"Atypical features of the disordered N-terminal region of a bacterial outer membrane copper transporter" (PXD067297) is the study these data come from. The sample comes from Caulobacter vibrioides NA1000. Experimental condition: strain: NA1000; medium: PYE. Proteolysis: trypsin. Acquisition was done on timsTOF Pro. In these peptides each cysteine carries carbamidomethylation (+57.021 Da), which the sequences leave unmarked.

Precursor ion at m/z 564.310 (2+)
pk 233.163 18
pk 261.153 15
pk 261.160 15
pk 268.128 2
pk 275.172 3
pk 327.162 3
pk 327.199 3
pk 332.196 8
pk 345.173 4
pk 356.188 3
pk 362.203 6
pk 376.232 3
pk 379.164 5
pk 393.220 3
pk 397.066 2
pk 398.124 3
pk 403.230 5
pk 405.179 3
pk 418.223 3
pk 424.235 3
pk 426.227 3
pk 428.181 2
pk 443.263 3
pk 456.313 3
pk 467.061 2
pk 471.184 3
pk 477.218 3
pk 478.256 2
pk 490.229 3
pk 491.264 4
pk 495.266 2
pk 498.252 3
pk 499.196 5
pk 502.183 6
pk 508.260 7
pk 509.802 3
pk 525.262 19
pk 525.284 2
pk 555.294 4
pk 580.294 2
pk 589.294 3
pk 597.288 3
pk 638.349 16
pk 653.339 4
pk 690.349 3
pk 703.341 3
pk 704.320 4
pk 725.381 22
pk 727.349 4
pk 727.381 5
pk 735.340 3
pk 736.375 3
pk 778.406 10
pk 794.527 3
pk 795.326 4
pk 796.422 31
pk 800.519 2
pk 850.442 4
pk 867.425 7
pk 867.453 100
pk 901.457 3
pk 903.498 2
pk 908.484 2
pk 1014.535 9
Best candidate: LFAASLYTNK
Match probability: 0.99
Alternative assignments: none
Elemental formula: C53H82N12O15; Share of listed intensity explained: 64%; Backbone bonds with an ion: 8 of 9; Source protein: TonB-dependent receptor (CCNA_00210, A0A0H3C4Q2); Protein positions: 612-621; Organism: Caulobacter vibrioides; Measured neutral mass: 1126.605 Da
Fragment annotation: a(2) 233.16; y(2) 261.15; b(2) 261.16; b(3) 332.20; y(3)-NH3 345.17; y(3) 362.20; b(4) 403.23; y(4) 525.26; prec-H2O 2+ 555.29; y(5) 638.35; y(6) 725.38; y(7)-H2O 778.41; y(7) 796.42; y(8)-NH3 850.44; b(8) 867.45; y(9) 1014.54